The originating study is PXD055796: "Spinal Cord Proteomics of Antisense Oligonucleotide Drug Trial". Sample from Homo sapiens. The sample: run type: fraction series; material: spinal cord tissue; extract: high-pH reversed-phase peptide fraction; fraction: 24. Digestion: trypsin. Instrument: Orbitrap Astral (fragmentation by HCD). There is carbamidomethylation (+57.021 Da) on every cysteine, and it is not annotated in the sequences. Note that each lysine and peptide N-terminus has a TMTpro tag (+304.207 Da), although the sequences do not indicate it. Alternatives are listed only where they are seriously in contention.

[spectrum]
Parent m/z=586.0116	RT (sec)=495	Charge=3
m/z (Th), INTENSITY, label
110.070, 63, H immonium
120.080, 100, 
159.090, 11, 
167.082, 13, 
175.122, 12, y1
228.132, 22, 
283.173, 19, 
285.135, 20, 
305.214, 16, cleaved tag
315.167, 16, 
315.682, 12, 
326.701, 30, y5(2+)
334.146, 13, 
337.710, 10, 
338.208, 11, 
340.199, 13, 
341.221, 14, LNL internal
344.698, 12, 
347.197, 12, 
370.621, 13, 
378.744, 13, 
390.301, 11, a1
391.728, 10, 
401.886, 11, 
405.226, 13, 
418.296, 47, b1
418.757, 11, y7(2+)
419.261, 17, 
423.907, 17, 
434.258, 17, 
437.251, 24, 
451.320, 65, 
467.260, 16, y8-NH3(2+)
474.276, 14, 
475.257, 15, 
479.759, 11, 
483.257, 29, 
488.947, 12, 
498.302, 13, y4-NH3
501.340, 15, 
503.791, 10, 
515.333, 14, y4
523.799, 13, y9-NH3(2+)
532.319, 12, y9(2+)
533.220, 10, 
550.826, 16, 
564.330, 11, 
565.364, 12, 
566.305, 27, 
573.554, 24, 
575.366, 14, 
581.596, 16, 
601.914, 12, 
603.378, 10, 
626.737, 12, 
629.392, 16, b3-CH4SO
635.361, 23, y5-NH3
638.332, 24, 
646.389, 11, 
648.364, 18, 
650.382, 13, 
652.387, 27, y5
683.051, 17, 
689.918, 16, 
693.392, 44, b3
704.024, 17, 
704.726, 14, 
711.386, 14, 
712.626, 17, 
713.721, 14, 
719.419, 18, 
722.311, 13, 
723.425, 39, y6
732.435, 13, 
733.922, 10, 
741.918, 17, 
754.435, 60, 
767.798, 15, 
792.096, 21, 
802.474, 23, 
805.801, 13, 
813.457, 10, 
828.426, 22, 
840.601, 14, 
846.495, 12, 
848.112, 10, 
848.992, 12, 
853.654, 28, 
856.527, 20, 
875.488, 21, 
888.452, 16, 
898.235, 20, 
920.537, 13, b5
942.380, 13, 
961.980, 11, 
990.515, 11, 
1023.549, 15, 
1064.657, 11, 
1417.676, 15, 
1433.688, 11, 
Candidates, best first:
- LM(ox)QLNLAHNILR - 99%
Modified residues: oxidation on M2
Elemental formula: C71[13C]7H135N21[15N]2O20S
Calculated monoisotopic mass: 1755.0150 Da
Precursor mass error: -1.2 ppm
Share of listed intensity explained: 24%
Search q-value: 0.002
Organism: Homo sapiens
Specificity: one end was not made by the enzyme